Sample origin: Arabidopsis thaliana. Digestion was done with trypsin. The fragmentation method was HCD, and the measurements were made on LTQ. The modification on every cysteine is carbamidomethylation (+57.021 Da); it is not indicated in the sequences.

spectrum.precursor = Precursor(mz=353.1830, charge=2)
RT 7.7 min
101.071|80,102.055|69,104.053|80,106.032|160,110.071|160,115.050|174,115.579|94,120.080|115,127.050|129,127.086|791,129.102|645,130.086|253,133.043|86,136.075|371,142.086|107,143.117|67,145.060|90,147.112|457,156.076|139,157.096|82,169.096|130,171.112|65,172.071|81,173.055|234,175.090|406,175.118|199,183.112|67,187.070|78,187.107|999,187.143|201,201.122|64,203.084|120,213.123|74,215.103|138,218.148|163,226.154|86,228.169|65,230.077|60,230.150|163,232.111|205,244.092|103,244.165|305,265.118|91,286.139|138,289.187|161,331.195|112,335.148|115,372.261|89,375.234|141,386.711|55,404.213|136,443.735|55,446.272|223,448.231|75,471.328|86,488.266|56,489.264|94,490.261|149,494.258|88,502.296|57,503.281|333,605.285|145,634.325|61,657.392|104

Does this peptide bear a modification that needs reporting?
No, nothing to report.

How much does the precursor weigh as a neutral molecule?
Taking the proton mass 1.00728 off the m/z and then multiplying by 2 gives 704.351 Da.

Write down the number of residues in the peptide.
7 residues.

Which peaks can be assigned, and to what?
  104.053 imm. M
  129.102 y1-H2O
  130.086 y1-NH3
  147.112 y1
  175.090 a2
  201.122 y2-NH3
  203.084 b2
  218.148 y2
  286.139 internal VDA
  289.187 y3
  404.213 y4
  503.281 y5
  634.325 y6

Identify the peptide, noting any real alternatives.
AMVDAAK 0.99

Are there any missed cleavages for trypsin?
The peptide contains none.